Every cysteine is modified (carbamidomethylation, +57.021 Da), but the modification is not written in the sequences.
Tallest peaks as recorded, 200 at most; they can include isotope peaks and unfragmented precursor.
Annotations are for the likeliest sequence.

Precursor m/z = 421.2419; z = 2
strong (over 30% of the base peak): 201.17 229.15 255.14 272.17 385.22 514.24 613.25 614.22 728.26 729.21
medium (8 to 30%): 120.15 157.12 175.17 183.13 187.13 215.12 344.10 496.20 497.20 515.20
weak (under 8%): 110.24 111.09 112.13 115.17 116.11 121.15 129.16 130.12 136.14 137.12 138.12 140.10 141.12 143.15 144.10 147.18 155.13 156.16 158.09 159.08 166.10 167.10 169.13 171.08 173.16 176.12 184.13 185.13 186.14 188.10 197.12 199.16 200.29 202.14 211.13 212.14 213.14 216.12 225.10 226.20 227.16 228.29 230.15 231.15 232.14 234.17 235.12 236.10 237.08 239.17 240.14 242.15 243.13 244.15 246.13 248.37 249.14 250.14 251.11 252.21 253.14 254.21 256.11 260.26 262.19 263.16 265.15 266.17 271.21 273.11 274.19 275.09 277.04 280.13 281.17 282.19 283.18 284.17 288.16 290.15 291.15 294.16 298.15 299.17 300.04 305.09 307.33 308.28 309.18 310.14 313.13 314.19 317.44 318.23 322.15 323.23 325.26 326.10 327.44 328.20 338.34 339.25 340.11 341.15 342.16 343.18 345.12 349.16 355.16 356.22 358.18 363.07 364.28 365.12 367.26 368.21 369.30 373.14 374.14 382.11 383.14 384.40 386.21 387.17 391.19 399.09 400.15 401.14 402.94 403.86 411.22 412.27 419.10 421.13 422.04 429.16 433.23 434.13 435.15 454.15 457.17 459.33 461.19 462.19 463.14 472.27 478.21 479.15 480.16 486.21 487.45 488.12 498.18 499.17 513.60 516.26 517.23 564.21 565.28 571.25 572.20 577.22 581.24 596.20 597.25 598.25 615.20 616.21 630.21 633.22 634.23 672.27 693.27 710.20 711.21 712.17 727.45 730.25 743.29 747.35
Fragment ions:
y1 +R 175.17
y2 +P 272.17
y3 +I 385.22
y4 +E 514.24
y5 +V 613.25
y6 +D 728.26
b2 +ID 229.15
b3 +V 328.20
b4 +E 457.17
y1-H2O 157.12
y4-H2O 496.20
b2-H2O 211.13
a2 201.17
y3 13C 386.21
y4 13C 515.20
y5 13C 614.22
y6 13C 729.21
First choice: IDVEIPR (0.99)
Mods: none | Matched intensity: 53% | Bond coverage: 6 of 6 | Protein: Another transcription unit protein (Atu, Q94546) | Protein's organism: Drosophila melanogaster

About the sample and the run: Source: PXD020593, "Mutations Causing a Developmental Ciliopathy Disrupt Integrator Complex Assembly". The study covers Drosophila melanogaster and Homo sapiens. Sample details: strain: S2. Protease used: trypsin. The data come from Orbitrap Fusion. Fragment masses are of low resolution, good to about 0.5 m/z.